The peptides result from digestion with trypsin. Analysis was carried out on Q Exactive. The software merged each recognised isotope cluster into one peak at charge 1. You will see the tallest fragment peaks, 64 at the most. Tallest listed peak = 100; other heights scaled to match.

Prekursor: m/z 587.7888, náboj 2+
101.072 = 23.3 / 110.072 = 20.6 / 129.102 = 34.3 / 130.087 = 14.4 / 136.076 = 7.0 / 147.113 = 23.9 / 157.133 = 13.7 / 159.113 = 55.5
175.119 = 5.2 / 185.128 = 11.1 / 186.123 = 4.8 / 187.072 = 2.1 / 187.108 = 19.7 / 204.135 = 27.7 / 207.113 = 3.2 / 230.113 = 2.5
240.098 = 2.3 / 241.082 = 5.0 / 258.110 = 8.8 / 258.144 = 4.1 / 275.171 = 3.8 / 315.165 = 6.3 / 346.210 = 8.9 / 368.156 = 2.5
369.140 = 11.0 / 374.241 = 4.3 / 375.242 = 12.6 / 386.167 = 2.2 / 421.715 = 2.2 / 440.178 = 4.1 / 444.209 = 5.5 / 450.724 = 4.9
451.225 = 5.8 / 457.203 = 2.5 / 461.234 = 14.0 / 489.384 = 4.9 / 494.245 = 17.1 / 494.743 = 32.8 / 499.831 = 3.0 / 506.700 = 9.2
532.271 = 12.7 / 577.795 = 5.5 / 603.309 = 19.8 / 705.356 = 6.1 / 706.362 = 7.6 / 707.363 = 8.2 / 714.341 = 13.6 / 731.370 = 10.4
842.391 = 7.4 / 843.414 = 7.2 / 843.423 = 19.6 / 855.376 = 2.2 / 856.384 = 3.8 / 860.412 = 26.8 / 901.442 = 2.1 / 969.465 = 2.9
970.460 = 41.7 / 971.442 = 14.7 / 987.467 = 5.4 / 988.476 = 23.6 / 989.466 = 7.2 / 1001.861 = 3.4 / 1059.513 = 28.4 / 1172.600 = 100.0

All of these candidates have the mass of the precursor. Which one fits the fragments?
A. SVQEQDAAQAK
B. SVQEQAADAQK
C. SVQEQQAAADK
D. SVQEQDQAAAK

SVQEQAADAQK, listed as B. Looking at matched b and y ions, we get 10 for A, 14 for B, 10 for C and 9 for D.

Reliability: very high, 99%
What each peak is:
mz,ion
101.072,Q immonium
129.102,y1-H2O
130.087,y1-NH3
147.113,y1
159.113,a2
187.072,internal AD
187.108,b2
230.113,internal QE-CO
240.098,internal QE-H2O
258.110,internal QE
258.144,y2-NH3
275.171,y2
315.165,b3
346.210,y3
368.156,internal QEQ-H2O
386.167,internal QEQ
444.209,b4
457.203,internal QEQA
461.234,y4
494.743,y9++
532.271,y5
603.309,y6
714.341,b7
731.370,y7
842.391,y8-H2O
860.412,y8
970.460,y9-H2O
971.442,y9-NH3
988.476,y9